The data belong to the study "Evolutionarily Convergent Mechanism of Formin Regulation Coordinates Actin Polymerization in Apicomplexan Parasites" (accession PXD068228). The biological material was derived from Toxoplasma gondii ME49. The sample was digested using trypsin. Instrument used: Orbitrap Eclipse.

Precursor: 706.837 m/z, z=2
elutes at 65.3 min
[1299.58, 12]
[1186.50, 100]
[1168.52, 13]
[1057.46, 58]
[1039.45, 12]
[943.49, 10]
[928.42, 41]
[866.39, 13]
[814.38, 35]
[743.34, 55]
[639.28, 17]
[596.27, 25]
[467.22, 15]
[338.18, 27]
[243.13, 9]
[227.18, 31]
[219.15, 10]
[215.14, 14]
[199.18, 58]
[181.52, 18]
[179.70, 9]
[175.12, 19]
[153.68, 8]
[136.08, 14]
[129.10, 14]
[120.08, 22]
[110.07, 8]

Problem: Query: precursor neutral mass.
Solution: The expression (m/z − 1.00728) × 2 evaluates to 1411.659 Da.

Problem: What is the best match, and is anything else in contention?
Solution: LLEENAFEEYR [confident, 99%]

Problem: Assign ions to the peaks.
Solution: y9 (1186.50), y8 (1057.46), a2 (199.18), y5 (743.34), y7 (928.42), y6 (814.38), b2 (227.18), y2 (338.18), y4 (596.27), Imm-F (120.08), y1 (175.12), y3 (467.22), Imm-Y (136.08), int LE-CO (215.14), y8-H2O (1039.45), y10 (1299.58), int LE (243.13)

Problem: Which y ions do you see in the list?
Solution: y1, y2, y3, y4, y5, y6, y7, y8, y9 and y10.

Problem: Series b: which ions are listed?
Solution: b2.